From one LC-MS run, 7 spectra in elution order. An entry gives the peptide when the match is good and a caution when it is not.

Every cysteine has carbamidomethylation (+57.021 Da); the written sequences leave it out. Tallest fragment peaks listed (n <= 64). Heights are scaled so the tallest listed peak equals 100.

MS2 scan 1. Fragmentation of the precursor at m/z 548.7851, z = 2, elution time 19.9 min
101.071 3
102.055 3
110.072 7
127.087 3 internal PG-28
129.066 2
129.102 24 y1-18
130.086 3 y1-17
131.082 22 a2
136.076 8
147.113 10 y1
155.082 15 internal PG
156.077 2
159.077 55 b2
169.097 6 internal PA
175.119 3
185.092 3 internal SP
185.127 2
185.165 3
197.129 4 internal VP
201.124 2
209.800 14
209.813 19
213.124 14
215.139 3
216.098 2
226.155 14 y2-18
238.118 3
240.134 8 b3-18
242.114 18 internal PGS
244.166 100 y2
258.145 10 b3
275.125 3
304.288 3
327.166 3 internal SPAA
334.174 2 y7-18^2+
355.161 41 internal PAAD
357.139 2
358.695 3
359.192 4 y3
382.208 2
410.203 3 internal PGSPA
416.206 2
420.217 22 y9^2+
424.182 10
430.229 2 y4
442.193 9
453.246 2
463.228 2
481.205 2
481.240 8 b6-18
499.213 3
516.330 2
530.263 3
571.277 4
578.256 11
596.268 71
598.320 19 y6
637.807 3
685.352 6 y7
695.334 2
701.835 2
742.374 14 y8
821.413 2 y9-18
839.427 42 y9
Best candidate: SAVPGSPAADPK
Estimated confidence: near certain
Modifications: none; Formula: C47H77N13O17; Mass error: -0.4 ppm; Cleavage: one end was not made by the enzyme

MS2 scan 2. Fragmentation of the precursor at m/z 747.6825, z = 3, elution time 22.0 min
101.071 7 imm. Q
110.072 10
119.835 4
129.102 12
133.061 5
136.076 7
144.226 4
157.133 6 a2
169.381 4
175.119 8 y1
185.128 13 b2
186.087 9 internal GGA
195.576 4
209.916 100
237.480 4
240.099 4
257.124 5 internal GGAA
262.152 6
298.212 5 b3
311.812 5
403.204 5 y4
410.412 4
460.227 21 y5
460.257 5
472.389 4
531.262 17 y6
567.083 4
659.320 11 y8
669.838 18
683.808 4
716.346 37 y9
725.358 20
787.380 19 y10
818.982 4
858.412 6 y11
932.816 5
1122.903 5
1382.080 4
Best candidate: IALSQQGGGGDGGGGGGGAAGGAAGGGNR
Estimated confidence: very likely
Runners-up: IALSQQGGGGGDGGGGGGAAGGAAGGGNR (long shot)
Modifications: none; Formula: C86H141N35O36; Mass error: -1.0 ppm

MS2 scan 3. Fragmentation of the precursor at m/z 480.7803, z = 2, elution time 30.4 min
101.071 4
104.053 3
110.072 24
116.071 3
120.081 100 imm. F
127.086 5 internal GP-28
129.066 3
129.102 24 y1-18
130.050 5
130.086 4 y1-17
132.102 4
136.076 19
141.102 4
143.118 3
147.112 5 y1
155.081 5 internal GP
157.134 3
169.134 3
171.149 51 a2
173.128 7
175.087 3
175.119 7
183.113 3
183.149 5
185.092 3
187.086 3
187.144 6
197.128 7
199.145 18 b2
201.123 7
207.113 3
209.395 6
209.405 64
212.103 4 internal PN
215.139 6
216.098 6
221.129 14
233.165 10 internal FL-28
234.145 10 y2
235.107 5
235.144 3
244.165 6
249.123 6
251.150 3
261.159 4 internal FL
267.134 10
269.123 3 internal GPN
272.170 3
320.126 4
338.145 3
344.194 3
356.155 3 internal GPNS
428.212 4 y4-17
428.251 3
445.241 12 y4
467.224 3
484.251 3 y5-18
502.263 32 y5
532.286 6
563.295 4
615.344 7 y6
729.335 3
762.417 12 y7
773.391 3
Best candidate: VVFLGPNSK
Estimated confidence: near certain
Modifications: none; Formula: C45H73N11O12; Mass error: +2.1 ppm; Cleavage: one end was not made by the enzyme

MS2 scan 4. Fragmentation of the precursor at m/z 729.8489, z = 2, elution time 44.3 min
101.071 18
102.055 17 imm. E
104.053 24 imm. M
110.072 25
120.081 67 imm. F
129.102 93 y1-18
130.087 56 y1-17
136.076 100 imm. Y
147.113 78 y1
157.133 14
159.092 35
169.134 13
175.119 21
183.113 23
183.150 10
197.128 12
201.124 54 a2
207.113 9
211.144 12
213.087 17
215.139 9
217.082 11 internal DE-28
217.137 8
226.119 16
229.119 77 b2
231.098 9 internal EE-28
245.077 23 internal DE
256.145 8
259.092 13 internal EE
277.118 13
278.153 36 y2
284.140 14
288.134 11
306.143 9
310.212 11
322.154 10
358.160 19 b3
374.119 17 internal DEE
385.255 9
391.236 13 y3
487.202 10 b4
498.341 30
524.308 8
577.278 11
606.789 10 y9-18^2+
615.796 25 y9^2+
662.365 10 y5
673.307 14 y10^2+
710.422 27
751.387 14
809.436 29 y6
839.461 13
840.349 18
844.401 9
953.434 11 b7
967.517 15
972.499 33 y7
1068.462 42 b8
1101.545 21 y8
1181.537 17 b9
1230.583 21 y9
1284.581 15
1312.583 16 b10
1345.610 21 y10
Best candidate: LDEEYFRDLMK
Estimated confidence: near certain
Modifications: none; Formula: C65H99N15O21S; Mass error: -1.9 ppm; Cleavage: one end was not made by the enzyme

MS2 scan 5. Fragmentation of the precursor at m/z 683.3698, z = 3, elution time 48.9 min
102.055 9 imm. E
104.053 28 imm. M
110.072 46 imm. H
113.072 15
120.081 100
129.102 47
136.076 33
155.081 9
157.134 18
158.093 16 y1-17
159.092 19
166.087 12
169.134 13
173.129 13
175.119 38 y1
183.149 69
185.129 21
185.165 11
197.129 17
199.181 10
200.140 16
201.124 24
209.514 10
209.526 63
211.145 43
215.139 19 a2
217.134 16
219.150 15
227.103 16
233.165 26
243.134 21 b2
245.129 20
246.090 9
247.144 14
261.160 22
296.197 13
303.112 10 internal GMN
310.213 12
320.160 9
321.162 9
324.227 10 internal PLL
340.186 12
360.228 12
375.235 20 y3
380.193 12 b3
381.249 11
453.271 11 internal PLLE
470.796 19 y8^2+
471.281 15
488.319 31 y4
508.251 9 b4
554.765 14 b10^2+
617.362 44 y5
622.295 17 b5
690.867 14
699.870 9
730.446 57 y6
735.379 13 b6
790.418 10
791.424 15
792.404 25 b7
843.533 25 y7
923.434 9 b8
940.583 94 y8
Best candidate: IEHQNLGMNAPLLEISLR
Estimated confidence: likely

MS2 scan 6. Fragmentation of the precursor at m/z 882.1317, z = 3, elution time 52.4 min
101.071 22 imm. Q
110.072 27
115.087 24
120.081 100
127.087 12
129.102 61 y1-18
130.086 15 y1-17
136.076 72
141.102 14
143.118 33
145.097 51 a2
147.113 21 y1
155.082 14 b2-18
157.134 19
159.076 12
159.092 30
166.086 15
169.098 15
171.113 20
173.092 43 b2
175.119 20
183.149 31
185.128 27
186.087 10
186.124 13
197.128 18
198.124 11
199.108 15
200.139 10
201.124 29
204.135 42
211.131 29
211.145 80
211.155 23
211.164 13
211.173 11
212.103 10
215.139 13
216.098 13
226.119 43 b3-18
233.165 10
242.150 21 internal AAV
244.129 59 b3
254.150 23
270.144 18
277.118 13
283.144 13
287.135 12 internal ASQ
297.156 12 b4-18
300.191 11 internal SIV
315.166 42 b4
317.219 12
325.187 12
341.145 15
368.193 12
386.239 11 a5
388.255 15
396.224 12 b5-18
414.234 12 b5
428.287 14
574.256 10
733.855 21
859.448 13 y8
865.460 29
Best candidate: TAAAVASQASIVATNLSEVMAGRPAEK selected as M+1
Estimated confidence: toss-up

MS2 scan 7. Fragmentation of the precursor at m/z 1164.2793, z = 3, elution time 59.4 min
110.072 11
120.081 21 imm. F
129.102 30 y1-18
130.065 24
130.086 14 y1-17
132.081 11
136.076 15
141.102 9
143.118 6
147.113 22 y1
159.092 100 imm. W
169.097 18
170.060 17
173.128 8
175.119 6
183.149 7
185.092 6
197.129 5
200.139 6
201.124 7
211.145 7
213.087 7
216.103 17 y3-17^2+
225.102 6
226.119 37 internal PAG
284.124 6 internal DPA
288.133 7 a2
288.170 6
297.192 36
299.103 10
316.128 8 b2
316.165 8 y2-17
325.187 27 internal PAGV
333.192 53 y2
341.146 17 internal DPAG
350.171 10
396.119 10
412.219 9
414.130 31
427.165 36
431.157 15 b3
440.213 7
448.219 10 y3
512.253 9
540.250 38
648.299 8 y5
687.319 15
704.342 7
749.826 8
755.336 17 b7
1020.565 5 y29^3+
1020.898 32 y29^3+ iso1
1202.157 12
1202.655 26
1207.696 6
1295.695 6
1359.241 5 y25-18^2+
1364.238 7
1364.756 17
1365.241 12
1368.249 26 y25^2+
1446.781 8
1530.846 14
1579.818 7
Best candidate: WEDPAGVPISGIIFGGRRPEGVPLVIEAEDWK selected as M+1
Estimated confidence: toss-up

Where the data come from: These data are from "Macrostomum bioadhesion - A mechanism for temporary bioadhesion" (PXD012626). Species sampled: Macrostomum lignano. Sample conditions: strain: DV1. Digestion protease: trypsin. Mass spectrometer: Q Exactive. Fragmentation method: HCD.